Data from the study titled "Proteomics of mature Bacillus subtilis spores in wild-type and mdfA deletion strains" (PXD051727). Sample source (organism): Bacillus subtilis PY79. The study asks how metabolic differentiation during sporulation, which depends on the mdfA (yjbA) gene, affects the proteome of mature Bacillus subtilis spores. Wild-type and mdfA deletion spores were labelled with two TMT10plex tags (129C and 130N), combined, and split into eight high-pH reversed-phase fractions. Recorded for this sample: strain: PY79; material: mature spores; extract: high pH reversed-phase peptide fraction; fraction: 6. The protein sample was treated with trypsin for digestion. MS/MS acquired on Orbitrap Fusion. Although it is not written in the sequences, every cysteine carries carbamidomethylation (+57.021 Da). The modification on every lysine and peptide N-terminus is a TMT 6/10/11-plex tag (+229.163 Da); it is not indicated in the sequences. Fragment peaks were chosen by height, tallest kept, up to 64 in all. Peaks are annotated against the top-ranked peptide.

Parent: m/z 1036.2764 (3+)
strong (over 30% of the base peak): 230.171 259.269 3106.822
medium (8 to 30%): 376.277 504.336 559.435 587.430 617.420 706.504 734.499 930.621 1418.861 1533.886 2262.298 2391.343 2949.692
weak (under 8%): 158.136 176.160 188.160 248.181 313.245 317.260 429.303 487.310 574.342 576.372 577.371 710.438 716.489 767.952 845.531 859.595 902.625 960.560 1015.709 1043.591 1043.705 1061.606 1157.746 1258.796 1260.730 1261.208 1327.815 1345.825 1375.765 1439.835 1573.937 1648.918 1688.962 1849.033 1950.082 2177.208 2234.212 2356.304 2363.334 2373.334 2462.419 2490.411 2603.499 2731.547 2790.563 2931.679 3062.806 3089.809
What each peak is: y1 +K at 376.28, y2 +Q at 504.34, y3 +I at 617.42, y4 +V at 716.49, y5 +E at 845.53, y6 +D at 960.56, y7 +T at 1061.61, y8 +K at 1418.86, y9 +D at 1533.89, y10 +D at 1648.92, y12 +SI at 1849.03, y13 +T at 1950.08, y15 +LN at 2177.21, y17 +PV at 2373.33, b1 +K at 587.43, b2 +F at 734.50, b4 +PV at 930.62, b5 +L at 1043.71, b6 +N at 1157.75, b7 +T at 1258.80, b8 +S at 1345.83, b10 +ID at 1573.94, b11 +D at 1688.96, b14 +KTD at 2262.30, b15 +E at 2391.34, b16 +V at 2490.41, b17 +I at 2603.50, b18 +Q at 2731.55, y2-17 at 487.31, y7-18 at 1043.59, y17-17 at 2356.30, b8-18 at 1327.82, a1 at 559.44, a2 at 706.50, a4 at 902.63, a5 at 1015.71, a15 at 2363.33, a16 at 2462.42, p at 3106.82, int DKT at 574.34, cleaved tag at 230.17
ID: KFPVLNTSIDDKTDEVIQK 99%
Mass error: -0.7 ppm; Protein: Dihydrolipoyllysine-residue acetyltransferase component of pyruvate dehydrogenase complex (pdhC, P21883); Position in protein: 283-301; Species: Bacillus subtilis; Order not shown by the fragments: P3-V4